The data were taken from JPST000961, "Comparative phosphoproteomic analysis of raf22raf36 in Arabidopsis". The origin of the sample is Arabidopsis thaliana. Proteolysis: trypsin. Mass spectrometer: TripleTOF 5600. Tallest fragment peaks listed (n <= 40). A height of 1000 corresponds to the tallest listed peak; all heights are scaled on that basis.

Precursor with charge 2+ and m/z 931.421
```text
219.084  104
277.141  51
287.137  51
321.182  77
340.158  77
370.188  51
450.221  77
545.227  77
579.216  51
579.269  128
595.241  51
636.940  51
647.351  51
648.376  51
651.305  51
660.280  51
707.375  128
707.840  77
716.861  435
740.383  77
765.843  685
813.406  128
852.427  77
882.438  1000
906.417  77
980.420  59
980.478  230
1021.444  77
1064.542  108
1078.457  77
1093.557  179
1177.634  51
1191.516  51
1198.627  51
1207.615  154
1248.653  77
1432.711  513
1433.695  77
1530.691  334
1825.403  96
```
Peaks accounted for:
y3 +SSK	321.182
y4 +E	450.221
y5 +E	579.269
y6 +K	707.375
y8 +S(ph)F	1021.444
y9 +G	1078.457
y10 +L	1191.516
y13 +PQN	1530.691
y13 2+	765.843
b2 +SM	219.084
y9-H3PO4	980.478
y10-H3PO4	1093.557
y11-H3PO4	1207.615
y13-H3PO4	1432.711
y13-H3PO4 2+	716.861
y14-H2O 2+	813.406
precursor-H3PO4 2+	882.438
Peptide candidates: {"SMIPQNLGS(ph)FKEESSK": 0.99}
Molecular formula: C76H125N20O30PS; Calculated mass: 1860.8329 Da; Neutral mass: 1860.827 Da; Stretches of unproven order: S1-M2, P4-N6, S9-F10, S14-K16